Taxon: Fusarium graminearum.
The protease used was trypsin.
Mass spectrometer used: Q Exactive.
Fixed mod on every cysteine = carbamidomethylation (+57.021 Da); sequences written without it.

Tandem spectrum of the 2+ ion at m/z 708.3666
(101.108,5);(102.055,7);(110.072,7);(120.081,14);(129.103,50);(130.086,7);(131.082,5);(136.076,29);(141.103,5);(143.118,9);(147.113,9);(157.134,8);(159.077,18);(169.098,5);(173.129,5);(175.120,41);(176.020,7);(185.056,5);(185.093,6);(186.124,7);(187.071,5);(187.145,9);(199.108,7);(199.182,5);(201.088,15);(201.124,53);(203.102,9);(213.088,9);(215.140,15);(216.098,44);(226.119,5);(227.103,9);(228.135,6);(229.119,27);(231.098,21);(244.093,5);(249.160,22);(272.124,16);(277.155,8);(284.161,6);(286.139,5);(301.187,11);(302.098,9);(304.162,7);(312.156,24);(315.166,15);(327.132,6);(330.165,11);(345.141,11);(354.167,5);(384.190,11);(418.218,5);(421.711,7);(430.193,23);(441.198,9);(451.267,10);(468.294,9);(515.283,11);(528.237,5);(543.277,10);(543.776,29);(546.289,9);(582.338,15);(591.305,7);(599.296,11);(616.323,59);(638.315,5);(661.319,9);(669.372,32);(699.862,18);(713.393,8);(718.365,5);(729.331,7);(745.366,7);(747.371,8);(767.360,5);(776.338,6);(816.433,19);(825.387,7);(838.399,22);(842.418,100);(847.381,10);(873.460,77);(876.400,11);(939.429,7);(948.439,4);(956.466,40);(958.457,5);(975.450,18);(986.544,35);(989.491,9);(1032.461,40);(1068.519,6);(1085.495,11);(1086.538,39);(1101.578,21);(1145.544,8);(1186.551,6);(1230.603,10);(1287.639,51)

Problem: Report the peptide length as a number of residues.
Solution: The peptide has 14 residues.

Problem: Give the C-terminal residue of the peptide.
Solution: Arginine, symbol R.

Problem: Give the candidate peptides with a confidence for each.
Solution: KGEDLGFSGGPPVR
Confidence: 0.99

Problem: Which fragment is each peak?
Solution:
m/z 175.120: y1
m/z 468.294: y4
m/z 582.338: y6
m/z 669.372: y7
m/z 816.433: y8
m/z 873.460: y9
m/z 986.544: y10
m/z 1101.578: y11
m/z 1230.603: y12
m/z 1287.639: y13
m/z 186.124: b2
m/z 315.166: b3
m/z 430.193: b4
m/z 543.277: b5
m/z 747.371: b7
m/z 948.439: b10
m/z 451.267: y4-NH3
m/z 169.098: b2-NH3
m/z 101.108: a1
m/z 515.283: a5
m/z 699.862: parent-NH3++
m/z 286.139: internal-DLG
m/z 302.098: internal-GED
m/z 102.055: E immonium
m/z 120.081: F immonium
Probably mixed in: EAALGGAADDLEER/2 at m/z 708.83, with b2 201.088, b3 272.124, y2 304.162, y4 546.289, y5 661.319, y7 847.381, y10 1032.461, y11 1145.544